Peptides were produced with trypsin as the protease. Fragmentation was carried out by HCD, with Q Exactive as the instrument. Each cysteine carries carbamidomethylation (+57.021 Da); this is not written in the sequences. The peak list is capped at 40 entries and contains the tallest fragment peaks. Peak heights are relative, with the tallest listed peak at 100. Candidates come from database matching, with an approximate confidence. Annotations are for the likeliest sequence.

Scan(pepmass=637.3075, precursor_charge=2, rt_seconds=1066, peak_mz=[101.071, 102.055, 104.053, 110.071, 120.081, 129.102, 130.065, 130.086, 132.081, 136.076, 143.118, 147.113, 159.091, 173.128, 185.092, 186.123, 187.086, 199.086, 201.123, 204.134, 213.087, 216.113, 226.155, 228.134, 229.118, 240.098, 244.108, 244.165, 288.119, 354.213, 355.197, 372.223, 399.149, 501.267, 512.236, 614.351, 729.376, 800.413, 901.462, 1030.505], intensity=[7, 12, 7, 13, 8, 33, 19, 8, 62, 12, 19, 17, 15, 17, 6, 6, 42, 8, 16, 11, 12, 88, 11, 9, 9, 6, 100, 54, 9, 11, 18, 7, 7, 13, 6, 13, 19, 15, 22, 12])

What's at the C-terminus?
Lysine, i.e. K.

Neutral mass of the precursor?
Mass (neutral) 1272.600 Da, computed as (m/z − 1.00728) × 2.

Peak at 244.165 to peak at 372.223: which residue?
Observed difference: 128.058. Matching residue: glutamine (Q). Residue mass: 128.059.

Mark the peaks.
y(1) +K at 147.113; y(2) +P at 244.165; y(3) +Q at 372.223; y(4) +E at 501.267; y(5) +I at 614.351; y(6) +D at 729.376; y(7) +A at 800.413; y(8) +T at 901.462; y(9) +E at 1030.505; b(2) +GW at 244.108; y(1)-H2O at 129.102; y(1)-NH3 at 130.086; y(2)-H2O at 226.155; y(3)-H2O at 354.213; y(3)-NH3 at 355.197; a(2) at 216.113; int(DI-CO) at 201.123; int(DI) at 229.118; int(TAD) at 288.119; Q immonium at 101.071; E immonium at 102.055; W immonium at 159.091

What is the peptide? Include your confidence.
1. GWETADIEQPK (secure, 99%)

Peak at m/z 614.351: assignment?
For m/z 614.351, the assignment is y(5): the last 5 residues (IEQPK), charge 1+.

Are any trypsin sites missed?
There are none.

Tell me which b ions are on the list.
b2.

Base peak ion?
m/z 244.108 is identified as b(2), representing the first 2 residues (GW), charge 1+.